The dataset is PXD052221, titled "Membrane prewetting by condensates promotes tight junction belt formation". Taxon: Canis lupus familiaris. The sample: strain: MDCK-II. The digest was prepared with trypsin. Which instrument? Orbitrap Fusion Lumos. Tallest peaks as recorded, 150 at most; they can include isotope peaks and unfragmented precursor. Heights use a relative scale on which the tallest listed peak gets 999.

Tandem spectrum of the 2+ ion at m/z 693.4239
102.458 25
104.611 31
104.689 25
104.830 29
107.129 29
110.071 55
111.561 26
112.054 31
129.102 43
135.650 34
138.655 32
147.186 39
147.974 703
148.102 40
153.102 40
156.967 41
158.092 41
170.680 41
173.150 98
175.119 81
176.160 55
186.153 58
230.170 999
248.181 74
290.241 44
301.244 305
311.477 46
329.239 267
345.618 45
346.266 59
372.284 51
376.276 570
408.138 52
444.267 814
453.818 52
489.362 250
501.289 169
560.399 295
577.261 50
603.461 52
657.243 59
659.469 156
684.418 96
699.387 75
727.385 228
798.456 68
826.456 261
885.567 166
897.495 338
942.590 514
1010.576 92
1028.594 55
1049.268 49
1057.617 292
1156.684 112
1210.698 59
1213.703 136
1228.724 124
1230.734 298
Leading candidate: [TMT6plex]-VDGPEVALK[TMT6plex]
Confidence in the match: 0.99
Modifications: a TMT 6/10/11-plex tag on the N-terminus and a TMT 6/10/11-plex tag on K9
Theoretical neutral mass: 1384.8332 Da
Mass error: +0.1 ppm
Bond coverage: 7 of 8
Organism: Canis lupus
Neutral mass: 1384.833 Da
Order not fixed by the main ion series: P4-E5
Identified fragments:
376.276 → y1
489.362 → y2
560.399 → y3
659.469 → y4
885.567 → y6
942.590 → y7
1057.617 → y8
329.239 → b1
444.267 → b2
501.289 → b3
727.385 → b5
826.456 → b6
897.495 → b7
1010.576 → b8
301.244 → a1
699.387 → a5
798.456 → a6
684.418 → p-18^2+
230.170 → whole tag